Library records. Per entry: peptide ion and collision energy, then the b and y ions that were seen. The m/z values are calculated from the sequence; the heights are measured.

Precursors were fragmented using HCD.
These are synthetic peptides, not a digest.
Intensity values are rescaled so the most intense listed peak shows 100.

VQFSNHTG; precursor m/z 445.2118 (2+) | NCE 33
177.087 14 y2
228.134 69 b2
314.146 52 y3
428.189 19 y4
515.221 47 y5
662.289 100 y6
790.348 6 y7

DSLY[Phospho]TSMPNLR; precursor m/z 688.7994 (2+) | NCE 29
175.119 9 y1
203.066 11 b2
288.203 1 y2
316.150 12 b3
402.246 2 y3
499.299 97 y4
531.228 6 y8++
587.770 20 y9++
630.339 20 y5
631.286 2 y10++
660.228 1 b5
717.371 44 y6
747.260 2 b6
818.419 100 y7
1061.449 77 y8
1174.533 18 y9

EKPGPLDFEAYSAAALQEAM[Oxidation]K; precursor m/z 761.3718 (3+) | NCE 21
147.113 18 y1
258.145 9 b2
294.148 15 y2
311.647 3 y5++
365.185 12 y3
368.189 8 y6++
403.707 8 y7++
439.226 15 y8++
474.745 8 y9++
494.228 35 y4
507.251 3 b9++
518.261 12 y10++
542.769 6 b10++
599.792 9 y11++
622.286 75 y5
624.301 20 b11++
635.311 2 y12++
667.817 18 b12++
703.335 32 b13++
735.371 95 y6
737.383 14 b7
738.854 54 b14++
774.372 52 b15++
806.408 100 y7
830.914 23 b16++
877.445 77 y8
894.944 15 b17++
948.482 29 y9
959.465 11 b18++
994.984 8 b19++
1012.985 14 y19++
1013.494 23 b9
1035.514 31 y10
1068.501 12 b20++
1084.531 12 b10
1198.577 6 y11
1247.594 11 b11
1334.626 5 b12
1405.663 5 b13
1476.701 2 b14
1547.738 2 b15

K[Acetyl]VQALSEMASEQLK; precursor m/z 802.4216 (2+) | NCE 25
147.113 5 y1
260.197 5 y2
270.181 53 b2
388.255 6 y3
398.240 36 b3
469.277 37 b4
517.298 7 y4
582.361 29 b5
604.330 18 y5
667.835 15 y12++
669.393 5 b6
672.827 2 b12++
675.367 17 y6
717.369 1 y13++
729.369 1 b13++
798.436 5 b7
806.408 20 y7
929.476 5 b8
935.450 22 y8
1000.513 5 b9
1022.482 100 y9
1087.545 2 b10
1135.566 49 y10
1206.604 52 y11
1216.588 1 b11
1334.662 75 y12
1344.646 2 b12
1433.730 7 y13
1457.730 2 b13

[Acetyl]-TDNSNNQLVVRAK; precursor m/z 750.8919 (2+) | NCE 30
147.113 15 y1
218.150 15 y2
373.135 22 b3
374.251 90 y3
460.167 25 b4
473.319 100 y4
521.312 19 y9++
564.828 27 y10++
572.388 82 y5
621.849 95 y11++
679.363 51 y12++
685.472 64 y6
688.253 15 b6
813.531 38 y7
816.312 37 b7
927.573 49 y8
929.396 31 b8
1028.464 6 b9
1041.616 42 y9
1127.533 5 b10
1128.648 25 y10
1242.691 6 y11
1283.634 8 b11
1354.671 5 b12
1357.718 8 y12

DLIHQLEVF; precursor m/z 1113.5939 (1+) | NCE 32
229.118 5 b2
342.202 4 b3
479.261 55 b4
607.320 100 b5
720.404 46 b6
772.399 20 y6
849.446 59 b7
948.515 25 b8

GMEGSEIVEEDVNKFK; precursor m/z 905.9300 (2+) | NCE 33
147.113 11 y1
189.069 31 b2
294.181 23 y2
318.112 16 b3
375.133 7 b4
422.276 14 y3
462.165 7 b5
536.319 25 y4
591.208 15 b6
610.830 6 y10++
635.388 23 y5
675.351 5 y11++
704.292 11 b7
718.867 8 y12++
747.378 17 y13++
750.414 19 y6
803.360 10 b8
811.899 20 y14++
877.419 4 y15++
879.457 28 y7
932.403 3 b9
1008.500 66 y8
1107.568 100 y9
1176.473 1 b11
1220.652 42 y10
1349.695 20 y11
1436.727 10 y12
1493.748 16 y13
1622.791 6 y14

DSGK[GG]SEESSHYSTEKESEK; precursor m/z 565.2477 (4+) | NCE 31
147.113 20 y1
203.066 41 b2
310.666 11 y5++
363.187 13 y3
413.195 15 y10+++
442.205 7 y11+++
469.227 4 y8++
471.216 20 y12+++
492.230 20 y4
502.226 15 b4
514.230 14 y13+++
550.759 22 y9++
557.244 9 y14+++
586.255 82 y15+++
589.258 4 b5
589.587 5 b15+++
619.288 33 y10++
662.804 21 y11++
666.968 69 y16+++
685.975 100 y17+++
706.320 55 y12++
714.986 14 y18+++
718.300 11 b6
749.368 6 y6
770.842 62 y13++
819.829 5 b14++
835.363 25 y14++
850.415 8 y7
878.879 76 y15++
937.447 11 y8
1100.511 10 y9

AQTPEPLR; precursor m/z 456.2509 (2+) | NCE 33
175.119 16 y1
200.103 45 b2
288.203 2 y2
301.151 12 b3
306.179 15 y5++
356.703 3 y6++
385.256 43 y3
514.298 11 y4
611.351 100 y5
712.399 52 y6